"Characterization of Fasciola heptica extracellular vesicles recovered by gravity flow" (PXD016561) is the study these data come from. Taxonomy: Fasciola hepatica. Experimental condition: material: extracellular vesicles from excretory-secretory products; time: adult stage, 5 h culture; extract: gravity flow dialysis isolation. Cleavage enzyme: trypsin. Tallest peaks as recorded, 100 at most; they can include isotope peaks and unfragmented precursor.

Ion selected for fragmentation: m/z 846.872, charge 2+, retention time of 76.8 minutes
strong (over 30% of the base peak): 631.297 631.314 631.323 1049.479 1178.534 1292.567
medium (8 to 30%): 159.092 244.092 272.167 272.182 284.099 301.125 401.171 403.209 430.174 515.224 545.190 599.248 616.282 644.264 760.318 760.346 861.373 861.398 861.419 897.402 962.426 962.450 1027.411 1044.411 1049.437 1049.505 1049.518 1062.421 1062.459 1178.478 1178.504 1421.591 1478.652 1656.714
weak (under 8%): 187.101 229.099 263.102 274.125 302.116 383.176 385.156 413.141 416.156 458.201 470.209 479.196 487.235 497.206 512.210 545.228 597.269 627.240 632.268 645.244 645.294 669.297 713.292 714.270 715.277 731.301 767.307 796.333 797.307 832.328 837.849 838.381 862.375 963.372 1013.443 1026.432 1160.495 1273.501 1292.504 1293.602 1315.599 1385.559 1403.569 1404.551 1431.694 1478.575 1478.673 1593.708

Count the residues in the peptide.
Number of residues: 14.

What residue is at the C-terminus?
R = arginine.

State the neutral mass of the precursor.
Mass (neutral) 1691.729 Da, computed as (m/z − 1.00728) × 2.

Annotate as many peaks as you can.
272.167 = y2 | 403.209 = y3 | 631.314 = y5 | 760.346 = y6 | 861.398 = y7 | 962.450 = y8 | 1049.479 = y9 | 1178.504 = y10 | 1292.567 = y11 | 1478.652 = y12 | 515.224 = b4 | 644.264 = b5 | 731.301 = b6 | 1062.421 = b9 | 1421.591 = b12 | 1160.495 = y10-H2O | 383.176 = b3-H2O | 497.206 = b4-H2O | 627.240 = b5-NH3 | 713.292 = b6-H2O | 714.270 = b6-NH3 | 1044.411 = b9-H2O | 1273.501 = b11-NH3 | 1403.569 = b12-H2O | 1404.551 = b12-NH3 | 244.092 = int(NE) | 302.116 = int(DW) | 416.156 = int(DWN) | 430.174 = int(WNE) | 159.092 = immonium W

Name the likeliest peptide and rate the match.
VDWNESTTEPMMPR
Probability: 99%

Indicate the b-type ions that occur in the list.
b4, b5, b6, b9 and b12.

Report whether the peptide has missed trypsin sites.
Missed cleavages: none.

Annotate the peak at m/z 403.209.
That peak, m/z 403.209, is y3: the last 3 residues (MPR), charge 1+.

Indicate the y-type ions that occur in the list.
y2, y3, y5, y6, y7, y8, y9, y10, y11 and y12.